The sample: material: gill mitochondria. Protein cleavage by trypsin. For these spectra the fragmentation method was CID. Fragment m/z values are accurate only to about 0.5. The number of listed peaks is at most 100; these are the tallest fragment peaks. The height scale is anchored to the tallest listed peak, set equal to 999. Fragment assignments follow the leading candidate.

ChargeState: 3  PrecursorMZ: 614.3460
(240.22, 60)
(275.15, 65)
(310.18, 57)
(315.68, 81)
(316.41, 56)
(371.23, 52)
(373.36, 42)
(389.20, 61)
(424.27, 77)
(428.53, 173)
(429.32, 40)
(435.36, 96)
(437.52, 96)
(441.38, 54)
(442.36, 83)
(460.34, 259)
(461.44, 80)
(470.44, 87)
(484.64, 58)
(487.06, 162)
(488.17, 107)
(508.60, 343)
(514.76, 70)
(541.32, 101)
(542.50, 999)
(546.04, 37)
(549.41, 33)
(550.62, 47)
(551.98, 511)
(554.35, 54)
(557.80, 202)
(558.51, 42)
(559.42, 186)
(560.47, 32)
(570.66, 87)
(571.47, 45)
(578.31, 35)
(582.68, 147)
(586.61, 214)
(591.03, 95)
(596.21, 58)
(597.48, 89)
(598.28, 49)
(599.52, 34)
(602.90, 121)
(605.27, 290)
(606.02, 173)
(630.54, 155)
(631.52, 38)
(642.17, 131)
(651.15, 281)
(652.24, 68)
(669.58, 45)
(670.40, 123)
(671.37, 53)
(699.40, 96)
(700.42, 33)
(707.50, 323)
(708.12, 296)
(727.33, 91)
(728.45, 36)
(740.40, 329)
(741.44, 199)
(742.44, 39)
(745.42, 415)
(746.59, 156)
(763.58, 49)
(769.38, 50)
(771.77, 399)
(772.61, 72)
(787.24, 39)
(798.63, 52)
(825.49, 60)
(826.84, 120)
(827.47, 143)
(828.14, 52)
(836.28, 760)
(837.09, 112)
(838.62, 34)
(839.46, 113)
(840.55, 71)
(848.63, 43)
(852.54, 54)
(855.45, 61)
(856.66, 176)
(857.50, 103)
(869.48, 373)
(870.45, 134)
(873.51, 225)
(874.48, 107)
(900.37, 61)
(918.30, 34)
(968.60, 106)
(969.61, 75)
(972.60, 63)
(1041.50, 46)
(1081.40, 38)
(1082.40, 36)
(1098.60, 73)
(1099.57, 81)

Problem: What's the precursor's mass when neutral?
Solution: 1840.016 Da [(m/z − 1.00728) × 3].

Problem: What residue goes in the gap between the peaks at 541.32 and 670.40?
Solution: The separation is 129.08, consistent with glutamate (E) at residue mass 129.04.

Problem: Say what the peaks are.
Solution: 275.15 = y3 +GAK, 460.34 = y5 +GK, 559.42 = y6 +V, 630.54 = y7 +A, 315.68 = y7^2, 745.42 = y8 +D, 873.51 = y9 +Q, 437.52 = y9^2, 972.60 = y10 +V, 487.06 = y10^2, 586.61 = y12^2 +AQ, 651.15 = y13^2 +E, 707.50 = y14^2 +I, 771.77 = y15^2 +K, 836.28 = y16^2 +E, 591.03 = y17^3 +V, 541.32 = b5, 670.40 = b6 +E, 869.48 = b8 +AQ, 435.36 = b8^2, 968.60 = b9 +V, 442.36 = y5-18, 597.48 = b11-18^2, 642.17 = b12^2 or y13-18^2, 461.44 = y5 isotope, 560.47 = y6 isotope, 631.52 = y7 isotope, 671.37 = b6 isotope, 746.59 = y8 isotope, 870.45 = b8 isotope, 874.48 = y9 isotope, 969.61 = b9 isotope

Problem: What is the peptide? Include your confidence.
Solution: AVEKIEAQVQDAVGKGAK
Estimated probability: 99%
Other possibilities: none

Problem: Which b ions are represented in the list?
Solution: b5, b6, b8 and b9.

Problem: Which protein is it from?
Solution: Succinate-semialdehyde dehydrogenase, mitochondrial (CGI_10008392, K1PV02), residues 374 to 391; number of other genes with the same peptide: 3.